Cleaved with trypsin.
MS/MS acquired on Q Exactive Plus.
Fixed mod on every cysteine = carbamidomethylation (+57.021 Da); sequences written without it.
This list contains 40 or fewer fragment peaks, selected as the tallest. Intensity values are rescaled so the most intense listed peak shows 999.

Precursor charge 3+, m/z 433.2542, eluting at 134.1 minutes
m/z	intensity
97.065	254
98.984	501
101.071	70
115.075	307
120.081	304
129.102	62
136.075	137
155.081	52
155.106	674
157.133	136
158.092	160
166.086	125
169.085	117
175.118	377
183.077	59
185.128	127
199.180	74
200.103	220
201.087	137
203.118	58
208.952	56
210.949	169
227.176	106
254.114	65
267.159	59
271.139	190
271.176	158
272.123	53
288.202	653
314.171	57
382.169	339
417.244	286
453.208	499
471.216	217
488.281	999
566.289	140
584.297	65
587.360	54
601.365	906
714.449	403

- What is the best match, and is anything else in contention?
  1. EAAQALLLAELR	0.99

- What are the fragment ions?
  [(101.071, "Q immonium"), (157.133, "internal-AL-CO"), (158.092, "y1-NH3+"), (175.118, "y1+"), (183.077, "b2-H2O+"), (185.128, "internal-AL"), (199.180, "internal-LL-CO"), (200.103, "internal-AQ"), (201.087, "b2+"), (227.176, "internal-LL"), (254.114, "b3-H2O+"), (271.139, "internal-AAQ"), (271.176, "y2-NH3+"), (272.123, "b3+"), (288.202, "y2+"), (314.171, "internal-LAE"), (382.169, "b4-H2O+"), (417.244, "y3+"), (453.208, "b5-H2O+"), (471.216, "b5+"), (488.281, "y4+"), (566.289, "b6-H2O+"), (584.297, "b6+"), (601.365, "y5+"), (714.449, "y6+")]